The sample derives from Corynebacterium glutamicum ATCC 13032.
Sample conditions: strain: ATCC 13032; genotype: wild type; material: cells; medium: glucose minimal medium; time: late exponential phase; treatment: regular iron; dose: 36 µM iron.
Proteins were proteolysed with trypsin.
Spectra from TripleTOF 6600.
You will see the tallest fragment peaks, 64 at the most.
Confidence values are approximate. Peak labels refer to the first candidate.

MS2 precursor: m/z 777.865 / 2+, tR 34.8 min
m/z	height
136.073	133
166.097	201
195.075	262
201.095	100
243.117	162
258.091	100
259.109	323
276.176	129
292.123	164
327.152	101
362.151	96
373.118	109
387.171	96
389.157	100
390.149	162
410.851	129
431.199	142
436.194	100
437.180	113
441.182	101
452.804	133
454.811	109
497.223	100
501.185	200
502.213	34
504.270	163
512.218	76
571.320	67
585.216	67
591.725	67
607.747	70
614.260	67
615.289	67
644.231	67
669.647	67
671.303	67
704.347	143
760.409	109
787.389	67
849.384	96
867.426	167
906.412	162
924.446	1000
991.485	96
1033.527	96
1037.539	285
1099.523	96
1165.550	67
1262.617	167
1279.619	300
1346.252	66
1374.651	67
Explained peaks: 136.07 [immonium Y], 258.09 [b2-H2O], 362.15 [a3], 373.12 [b3-NH3], 390.15 [b3], 501.19 [b4-NH3], 504.27 [y4], 614.26 [b5-NH3], 704.35 [y6], 867.43 [y7], 924.45 [y8], 1037.54 [y9], 1262.62 [y11-NH3], 1279.62 [y11]
Candidate peptides:
1. QM[Oxidation]NQLGYAEVETR [99%]
Calculated monoisotopic mass: 1553.7144 Da; Bond coverage: 7 of 12; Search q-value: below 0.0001; From protein: Cytochrome bc1 complex cytochrome b subunit (qcrB, Q79VE9); Protein's organism: Corynebacterium glutamicum; Precursor neutral mass: 1553.715 Da; Residues the ladder does not order: Q1-M2, A8-E9, V10-R13